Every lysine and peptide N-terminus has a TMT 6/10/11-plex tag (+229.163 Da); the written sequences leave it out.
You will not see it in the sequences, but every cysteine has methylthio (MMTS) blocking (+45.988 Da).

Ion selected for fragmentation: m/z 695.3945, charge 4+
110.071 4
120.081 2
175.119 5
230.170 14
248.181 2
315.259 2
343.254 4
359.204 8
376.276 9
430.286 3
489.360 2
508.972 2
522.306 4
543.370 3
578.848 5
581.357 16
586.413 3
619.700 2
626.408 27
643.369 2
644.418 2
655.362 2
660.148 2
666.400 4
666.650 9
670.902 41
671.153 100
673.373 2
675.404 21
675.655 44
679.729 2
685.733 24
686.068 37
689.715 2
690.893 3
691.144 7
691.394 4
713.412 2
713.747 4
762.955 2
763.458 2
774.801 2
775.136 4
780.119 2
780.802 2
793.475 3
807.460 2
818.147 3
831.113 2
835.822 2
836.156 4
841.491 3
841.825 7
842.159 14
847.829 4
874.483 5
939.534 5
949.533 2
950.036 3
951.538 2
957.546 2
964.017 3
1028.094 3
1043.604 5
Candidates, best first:
1) LSLT(+79.97)PTDVKELPTKEPSR | 0.65
2) LSLTPT(+79.97)DVKELPTKEPSR | 0.30
Organism: Mus musculus
Neutral mass: 2777.549 Da
Fragment matches (first sequence): y1 (175.119), cleaved tag (230.170), a1 (315.259), b1 (343.254), y3 (359.204), b2 (430.286), y7^2+ (522.306), b3 (543.370), y8^2+ (578.848), y11^3+ (581.357), y12^3+ (619.700), b4-98 (626.408), y9^2+ (643.369), prec-98^4+ (670.902), prec-98^4+ isotope (671.153), y14^3+ (685.733), y14^3+ isotope (686.068), prec-18^4+ (690.893), prec-17^4+ (691.144), prec-17^4+ isotope (691.394), b10-98^2+ (762.955), b10-98^2+ isotope (763.458), b15^3+ (807.460), b7-98 (939.534), y14^2+ (1028.094), y7 (1043.604)

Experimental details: Source species: Mus musculus. Experimental condition: strain: C57BL/6J; material: quadriceps muscle; extract: TiO2 phosphopeptide enrichment (acetyl-lysine flow-through); sex: female; mixed groups: young, aged, aged + Corylin, pooled reference. The peptides result from digestion with trypsin. Instrument for these spectra: Orbitrap Fusion Lumos.